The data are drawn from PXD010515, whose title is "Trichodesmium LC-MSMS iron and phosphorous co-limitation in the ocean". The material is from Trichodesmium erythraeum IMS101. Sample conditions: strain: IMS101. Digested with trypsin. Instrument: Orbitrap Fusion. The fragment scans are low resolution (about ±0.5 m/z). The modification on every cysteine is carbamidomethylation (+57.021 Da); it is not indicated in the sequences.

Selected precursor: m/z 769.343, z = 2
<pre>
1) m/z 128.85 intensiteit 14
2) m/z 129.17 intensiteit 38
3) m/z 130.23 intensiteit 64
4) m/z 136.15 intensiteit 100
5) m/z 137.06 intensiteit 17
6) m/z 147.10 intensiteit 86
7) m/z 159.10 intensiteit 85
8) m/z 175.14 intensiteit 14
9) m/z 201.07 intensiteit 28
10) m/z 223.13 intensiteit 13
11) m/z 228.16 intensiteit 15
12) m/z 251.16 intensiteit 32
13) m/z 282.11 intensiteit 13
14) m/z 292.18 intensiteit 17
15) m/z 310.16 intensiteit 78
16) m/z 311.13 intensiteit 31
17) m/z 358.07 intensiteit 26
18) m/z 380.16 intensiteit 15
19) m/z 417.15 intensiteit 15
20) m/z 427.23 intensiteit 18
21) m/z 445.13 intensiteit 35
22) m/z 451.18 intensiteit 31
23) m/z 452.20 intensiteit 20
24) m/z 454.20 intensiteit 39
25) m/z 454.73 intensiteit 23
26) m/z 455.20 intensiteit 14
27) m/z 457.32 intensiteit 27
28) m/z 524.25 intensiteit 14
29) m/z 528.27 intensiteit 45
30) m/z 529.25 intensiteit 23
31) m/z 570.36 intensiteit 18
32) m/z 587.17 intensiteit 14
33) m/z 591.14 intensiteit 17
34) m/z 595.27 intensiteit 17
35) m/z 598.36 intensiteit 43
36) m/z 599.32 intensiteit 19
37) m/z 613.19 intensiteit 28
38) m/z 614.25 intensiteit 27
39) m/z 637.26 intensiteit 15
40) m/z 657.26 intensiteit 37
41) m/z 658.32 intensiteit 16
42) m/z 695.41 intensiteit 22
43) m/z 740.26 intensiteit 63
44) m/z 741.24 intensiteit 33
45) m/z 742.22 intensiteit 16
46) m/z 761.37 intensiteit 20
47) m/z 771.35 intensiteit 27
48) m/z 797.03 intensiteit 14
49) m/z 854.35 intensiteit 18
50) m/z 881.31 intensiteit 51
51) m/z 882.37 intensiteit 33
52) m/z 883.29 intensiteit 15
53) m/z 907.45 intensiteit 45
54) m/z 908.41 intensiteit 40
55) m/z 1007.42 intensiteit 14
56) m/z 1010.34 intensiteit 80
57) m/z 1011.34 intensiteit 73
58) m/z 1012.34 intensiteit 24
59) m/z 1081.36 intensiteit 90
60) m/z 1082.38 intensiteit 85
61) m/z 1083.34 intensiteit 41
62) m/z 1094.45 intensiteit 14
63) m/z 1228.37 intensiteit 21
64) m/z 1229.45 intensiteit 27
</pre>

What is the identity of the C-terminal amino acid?
It is lysine (K).

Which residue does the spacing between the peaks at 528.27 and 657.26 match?
Measured gap 128.99 versus residue mass 129.04: a match to glutamate (E).

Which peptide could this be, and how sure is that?
(-17.03)-QDMSWHLEAFYK
Confidence in the match: firm, 99%
Not ruled out: none

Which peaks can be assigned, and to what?
129.17 y1-H2O, 136.15 immonium Y, 147.10 y1, 159.10 immonium W, 292.18 y2-H2O, 310.16 y2, 358.07 b3, 417.15 a4, 427.23 b4-H2O, 445.13 b4, 454.20 y7++, 457.32 y3, 528.27 y4, 613.19 b5-H2O, 657.26 y5, 658.32 y5 M+1, 881.31 b7, 882.37 b7 M+1, 907.45 y7, 1010.34 b8, 1081.36 b9, 1228.37 b10